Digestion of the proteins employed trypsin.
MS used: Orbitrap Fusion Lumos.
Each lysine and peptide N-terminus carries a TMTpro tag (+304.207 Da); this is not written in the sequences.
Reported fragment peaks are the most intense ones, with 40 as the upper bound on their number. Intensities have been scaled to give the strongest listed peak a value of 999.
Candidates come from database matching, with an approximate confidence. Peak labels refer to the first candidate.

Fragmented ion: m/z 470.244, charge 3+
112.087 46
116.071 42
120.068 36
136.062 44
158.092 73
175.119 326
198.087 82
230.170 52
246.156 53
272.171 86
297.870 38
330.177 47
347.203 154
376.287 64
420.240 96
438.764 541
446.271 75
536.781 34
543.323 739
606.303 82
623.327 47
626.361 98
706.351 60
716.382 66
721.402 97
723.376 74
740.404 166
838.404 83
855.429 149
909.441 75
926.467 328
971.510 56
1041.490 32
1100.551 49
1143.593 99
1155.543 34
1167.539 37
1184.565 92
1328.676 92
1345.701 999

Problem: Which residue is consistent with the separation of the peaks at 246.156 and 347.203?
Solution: A difference of 101.047 is observed; it matches threonine (T), residue mass 101.048.

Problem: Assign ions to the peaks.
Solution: 175.119: y1, 246.156: y2, 347.203: y3, 446.271: y4, 543.323: y5, 420.240: b1, 158.092: y1-NH3, 330.177: y3-NH3, 626.361: y6-CH4SO, 740.404: y7-CH4SO, 112.087: imm R-NH3

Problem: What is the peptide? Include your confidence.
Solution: DANNM[Oxidation]PVTAR
Conf.: 0.99

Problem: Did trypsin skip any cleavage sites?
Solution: No site was missed.

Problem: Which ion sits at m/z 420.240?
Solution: m/z 420.240 represents b1, namely the first residue (D), charge 1+.